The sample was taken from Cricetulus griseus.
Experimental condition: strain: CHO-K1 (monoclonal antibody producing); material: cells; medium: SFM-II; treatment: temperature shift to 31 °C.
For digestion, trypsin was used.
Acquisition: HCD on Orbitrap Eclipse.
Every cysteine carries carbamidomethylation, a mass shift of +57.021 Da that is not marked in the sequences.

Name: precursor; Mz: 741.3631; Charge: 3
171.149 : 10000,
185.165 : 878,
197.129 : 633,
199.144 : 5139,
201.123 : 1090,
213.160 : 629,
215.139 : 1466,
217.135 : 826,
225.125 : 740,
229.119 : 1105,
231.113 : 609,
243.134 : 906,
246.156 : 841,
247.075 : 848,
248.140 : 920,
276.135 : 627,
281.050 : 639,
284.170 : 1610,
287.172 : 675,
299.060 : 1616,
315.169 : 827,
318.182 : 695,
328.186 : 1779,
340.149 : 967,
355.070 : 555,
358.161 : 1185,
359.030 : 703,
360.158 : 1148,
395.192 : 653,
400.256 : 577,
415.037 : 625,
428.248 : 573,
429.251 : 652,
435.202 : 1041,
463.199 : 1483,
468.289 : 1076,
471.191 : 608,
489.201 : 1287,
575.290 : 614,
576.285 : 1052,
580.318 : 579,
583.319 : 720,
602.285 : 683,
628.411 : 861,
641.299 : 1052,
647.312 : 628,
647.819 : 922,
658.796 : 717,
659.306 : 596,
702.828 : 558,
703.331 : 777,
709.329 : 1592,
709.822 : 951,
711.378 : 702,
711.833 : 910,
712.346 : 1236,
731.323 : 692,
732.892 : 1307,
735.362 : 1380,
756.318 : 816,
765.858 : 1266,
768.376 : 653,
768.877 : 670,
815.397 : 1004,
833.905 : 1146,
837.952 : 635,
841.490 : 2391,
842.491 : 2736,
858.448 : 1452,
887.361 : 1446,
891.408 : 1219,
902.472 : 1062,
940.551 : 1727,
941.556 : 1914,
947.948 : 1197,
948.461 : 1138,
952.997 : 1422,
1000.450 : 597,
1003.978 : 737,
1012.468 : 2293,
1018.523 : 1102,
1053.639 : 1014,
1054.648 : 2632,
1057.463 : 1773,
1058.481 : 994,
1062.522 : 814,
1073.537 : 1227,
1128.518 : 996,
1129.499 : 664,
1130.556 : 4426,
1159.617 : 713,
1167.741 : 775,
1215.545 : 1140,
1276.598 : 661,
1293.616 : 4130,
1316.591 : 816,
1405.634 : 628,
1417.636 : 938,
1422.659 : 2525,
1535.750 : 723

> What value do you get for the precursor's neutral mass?
The m/z less the proton mass (1.00728), all multiplied by 3, is 2221.067 Da.

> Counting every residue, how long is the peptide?
The peptide has 19 residues.

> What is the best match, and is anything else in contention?
VVELDMLEYGSQFQDALHK
Estimated confidence: 99%

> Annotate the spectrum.
a2: 171.149
b2: 199.144
y2: 284.170
b3: 328.186
internal ELD-18: 340.149
internal ELD: 358.161
internal LDM: 360.158
y4: 468.289
internal ELDM: 489.201
y5: 583.319
y11^2: 647.312
y11^2 isotope: 647.819
y12-18^2: 702.828
y12-18^2 isotope: 703.331
y6: 711.378
y12^2: 711.833
precursor-18^3: 735.362
y13^2: 768.376
y13^2 isotope: 768.877
y14^2: 833.905
y7: 858.448
y15^2: 891.408
y16^2: 947.948
y17^2: 1012.468
y9: 1073.537
y10: 1130.556
y11-17: 1276.598
y11: 1293.616
y12-17: 1405.634
y12: 1422.659
y13: 1535.750
Probable second peptide in the scan: QFGFIVLTTSAGIMDHEEAR, charge 3, m/z 741.37; its peaks: y2 246.156, b2 276.135, y5 641.299, y7 887.361, y8 1000.450, y9 1057.463, y11 1215.545, y12 1316.591, y13 1417.636